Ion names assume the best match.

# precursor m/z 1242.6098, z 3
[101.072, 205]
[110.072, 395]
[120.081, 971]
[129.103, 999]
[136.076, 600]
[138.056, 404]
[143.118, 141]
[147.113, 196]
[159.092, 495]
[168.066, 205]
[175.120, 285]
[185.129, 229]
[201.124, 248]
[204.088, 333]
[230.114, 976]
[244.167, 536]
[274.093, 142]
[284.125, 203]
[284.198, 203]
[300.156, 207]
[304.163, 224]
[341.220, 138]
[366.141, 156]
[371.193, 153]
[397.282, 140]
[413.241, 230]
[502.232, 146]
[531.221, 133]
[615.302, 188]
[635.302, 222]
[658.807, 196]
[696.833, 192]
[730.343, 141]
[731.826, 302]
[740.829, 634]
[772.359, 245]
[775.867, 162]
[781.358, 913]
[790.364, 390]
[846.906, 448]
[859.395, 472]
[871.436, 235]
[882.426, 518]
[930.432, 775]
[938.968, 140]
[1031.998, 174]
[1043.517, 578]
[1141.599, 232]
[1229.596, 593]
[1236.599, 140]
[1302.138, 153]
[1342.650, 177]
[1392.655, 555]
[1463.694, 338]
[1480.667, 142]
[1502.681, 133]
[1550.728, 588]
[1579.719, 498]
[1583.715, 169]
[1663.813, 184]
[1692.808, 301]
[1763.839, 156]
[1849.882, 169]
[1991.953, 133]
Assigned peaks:
175.12: y1
304.16: y2
635.30: y5
772.36: y6
859.40: y7
930.43: y8
1043.52: y9
1229.60: y10
615.30: y10^2
1392.66: y11
696.83: y11^2
1463.69: y12
1550.73: y13
775.87: y13^2
1663.81: y14
1849.88: y16
531.22: b5
740.83: b14^2
1579.72: b15
790.36: b15^2
1692.81: b16
846.91: b16^2
1763.84: b17
882.43: b17^2
938.97: b18^2
1991.95: b19
1032.00: b20^2
731.83: b14-H2O^2
781.36: b15-H2O^2
1236.60: precursor-H2O^3
185.13: IA internal
201.12: TV internal
230.11: TQ internal
284.20: VIA internal
300.16: ALD internal
371.19: ALDA internal
397.28: VIAL internal
413.24: IALD internal
101.07: Imm-Q
110.07: Imm-H
120.08: Imm-F
136.08: Imm-Y
159.09: Imm-W
Call: [Gln->pyro-Glu]-QGSFQGGFRSTQDTVIALDALSAYWIASHTTEER [0.99]
Mods: cyclisation to pyroglutamate on the N-terminus; Elemental formula: C164H245N45O55; Explained intensity: 75%; Bond coverage: 19 of 33; Neutral mass: 3724.808 Da; Stretches of unproven order: Q1-Q5, G6-T14, T30-E32

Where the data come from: The sample derives from Homo sapiens. Sample conditions: material: blood plasma; clinical group: obesity; extract: undepleted plasma digest. enzyme=trypsin. Tandem mass spectra were obtained by HCD.